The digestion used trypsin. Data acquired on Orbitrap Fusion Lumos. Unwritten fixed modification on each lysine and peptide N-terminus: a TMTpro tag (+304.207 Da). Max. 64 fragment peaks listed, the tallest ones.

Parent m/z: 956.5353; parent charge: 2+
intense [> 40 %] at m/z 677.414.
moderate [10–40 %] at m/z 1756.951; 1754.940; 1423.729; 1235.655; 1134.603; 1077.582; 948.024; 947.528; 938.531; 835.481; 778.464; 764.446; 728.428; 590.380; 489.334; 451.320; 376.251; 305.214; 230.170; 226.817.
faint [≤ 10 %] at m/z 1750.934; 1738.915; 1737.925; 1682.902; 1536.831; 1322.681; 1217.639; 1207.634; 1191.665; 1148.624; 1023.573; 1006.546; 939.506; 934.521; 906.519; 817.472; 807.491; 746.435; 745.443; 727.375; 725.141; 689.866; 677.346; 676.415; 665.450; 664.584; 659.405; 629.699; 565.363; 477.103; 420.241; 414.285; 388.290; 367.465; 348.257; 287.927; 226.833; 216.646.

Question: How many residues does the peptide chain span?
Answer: The peptide is 13 residues long.

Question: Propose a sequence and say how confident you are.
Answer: AITSSAGNQTPEK (0.99)

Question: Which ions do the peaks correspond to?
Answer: 451.32: y1+; 778.46: y4+; 906.52: y5+; 1077.58: y7+; 1148.62: y8+; 1322.68: y10+; 1423.73: y11+; 376.25: b1+; 489.33: b2+; 590.38: b3+; 677.41: b4+; 764.45: b5+; 835.48: b6+; 1006.55: b8+; 1134.60: b9+; 1235.66: b10+; 659.41: b4-H2O+; 746.44: b5-H2O+; 817.47: b6-H2O+; 1217.64: b10-H2O+; 348.26: a1+; 807.49: a6+; 947.53: p-H2O++; 948.02: p-NH3++; 305.21: cleaved tag

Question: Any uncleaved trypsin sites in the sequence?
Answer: There are none.

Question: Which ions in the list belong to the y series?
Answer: y1, y4, y5, y7, y8, y10 and y11.

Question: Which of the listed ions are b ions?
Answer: b1, b2, b3, b4, b5, b6, b8, b9 and b10.